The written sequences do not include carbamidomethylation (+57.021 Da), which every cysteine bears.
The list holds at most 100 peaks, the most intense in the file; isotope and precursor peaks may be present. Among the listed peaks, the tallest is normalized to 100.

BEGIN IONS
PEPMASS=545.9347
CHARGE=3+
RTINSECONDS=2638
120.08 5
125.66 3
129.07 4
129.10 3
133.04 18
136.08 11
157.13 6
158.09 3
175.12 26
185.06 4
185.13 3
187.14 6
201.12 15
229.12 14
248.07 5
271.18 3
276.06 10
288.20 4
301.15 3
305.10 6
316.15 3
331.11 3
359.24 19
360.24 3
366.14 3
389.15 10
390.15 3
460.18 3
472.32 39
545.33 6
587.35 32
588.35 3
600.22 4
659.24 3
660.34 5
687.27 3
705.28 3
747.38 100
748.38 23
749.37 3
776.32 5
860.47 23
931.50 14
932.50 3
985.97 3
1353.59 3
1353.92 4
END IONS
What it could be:
- VESCTQAICDLALR, 99%
Chemical formula: C66H114N20O24S2; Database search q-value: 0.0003; From protein: Proteasome subunit alpha type (SMACR_01694, A0A8S9A458); Position in protein: 109-122; Species: Sordaria macrospora; Measured neutral mass: 1634.782 Da; Order taken from the database: V1-E2, C4-Q6
Peak annotations: 747.38 = y6, 472.32 = y4, 587.35 = y5, 175.12 = y1, 860.47 = y7, 748.38 = y6+i, 359.24 = y3, 133.04 = imm. C(cam), 201.12 = a2, 931.50 = y8, 229.12 = b2, 389.15 = int ICD, 276.06 = int CD, 157.13 = int AI-28, 248.07 = int SC, 776.32 = b7, 288.20 = y2, 158.09 = y1-17, 185.13 = int AI, 271.18 = y2-17, 932.50 = y8+i, 301.15 = int TQA, 390.15 = int CTQ, 705.28 = b6, 360.24 = y3+i, 316.15 = b3, 687.27 = b6-18

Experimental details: Origin (species): Sordaria macrospora. The digest was prepared with trypsin. Data were collected with HCD fragmentation on Q Exactive HF.